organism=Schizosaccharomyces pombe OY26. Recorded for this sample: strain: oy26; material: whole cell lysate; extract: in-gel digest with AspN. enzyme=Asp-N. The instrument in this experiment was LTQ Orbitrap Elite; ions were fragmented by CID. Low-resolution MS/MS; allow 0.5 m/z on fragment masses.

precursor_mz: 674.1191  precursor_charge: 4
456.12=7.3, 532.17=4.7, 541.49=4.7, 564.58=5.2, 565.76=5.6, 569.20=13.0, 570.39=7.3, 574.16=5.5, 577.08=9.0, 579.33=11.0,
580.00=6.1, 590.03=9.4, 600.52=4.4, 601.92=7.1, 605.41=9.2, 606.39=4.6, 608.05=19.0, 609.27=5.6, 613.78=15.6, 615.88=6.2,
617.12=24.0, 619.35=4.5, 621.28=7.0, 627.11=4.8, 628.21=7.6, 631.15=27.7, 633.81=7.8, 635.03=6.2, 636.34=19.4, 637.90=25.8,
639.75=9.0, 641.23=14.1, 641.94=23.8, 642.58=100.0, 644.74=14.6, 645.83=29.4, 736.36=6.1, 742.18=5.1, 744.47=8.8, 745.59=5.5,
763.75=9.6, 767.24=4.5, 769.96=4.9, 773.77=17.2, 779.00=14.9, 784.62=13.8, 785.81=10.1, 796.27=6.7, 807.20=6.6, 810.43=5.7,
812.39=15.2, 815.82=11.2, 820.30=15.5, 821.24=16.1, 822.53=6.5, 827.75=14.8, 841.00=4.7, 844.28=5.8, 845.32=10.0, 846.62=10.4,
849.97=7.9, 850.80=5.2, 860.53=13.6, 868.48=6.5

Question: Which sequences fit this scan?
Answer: DVQVQLTRRRPGQSNLTTPRNEK, almost certain, 99%

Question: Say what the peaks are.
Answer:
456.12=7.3 n/a, 532.17=4.7 n/a, 541.49=4.7 n/a, 564.58=5.2 n/a, 565.76=5.6 n/a, 569.20=13.0 n/a, 570.39=7.3 n/a, 574.16=5.5 n/a, 577.08=9.0 n/a, 579.33=11.0 n/a,
580.00=6.1 n/a, 590.03=9.4 n/a, 600.52=4.4 n/a, 601.92=7.1 n/a, 605.41=9.2 n/a, 606.39=4.6 n/a, 608.05=19.0 n/a, 609.27=5.6 n/a, 613.78=15.6 n/a, 615.88=6.2 n/a,
617.12=24.0 n/a, 619.35=4.5 n/a, 621.28=7.0 n/a, 627.11=4.8 n/a, 628.21=7.6 n/a, 631.15=27.7 n/a, 633.81=7.8 n/a, 635.03=6.2 n/a, 636.34=19.4 n/a, 637.90=25.8 n/a,
639.75=9.0 n/a, 641.23=14.1 n/a, 641.94=23.8 n/a, 642.58=100.0 n/a, 644.74=14.6 n/a, 645.83=29.4 n/a, 736.36=6.1 n/a, 742.18=5.1 n/a, 744.47=8.8 y6, 745.59=5.5 y6 iso1,
763.75=9.6 n/a, 767.24=4.5 n/a, 769.96=4.9 n/a, 773.77=17.2 n/a, 779.00=14.9 n/a, 784.62=13.8 n/a, 785.81=10.1 n/a, 796.27=6.7 n/a, 807.20=6.6 n/a, 810.43=5.7 n/a,
812.39=15.2 n/a, 815.82=11.2 n/a, 820.30=15.5 n/a, 821.24=16.1 n/a, 822.53=6.5 n/a, 827.75=14.8 n/a, 841.00=4.7 n/a, 844.28=5.8 n/a, 845.32=10.0 y7, 846.62=10.4 n/a,
849.97=7.9 n/a, 850.80=5.2 n/a, 860.53=13.6 n/a, 868.48=6.5 n/a

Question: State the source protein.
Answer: Chorismate synthase (SPCC1223.14, O74413), residues 38 to 60.

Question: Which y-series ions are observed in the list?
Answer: y6 and y7.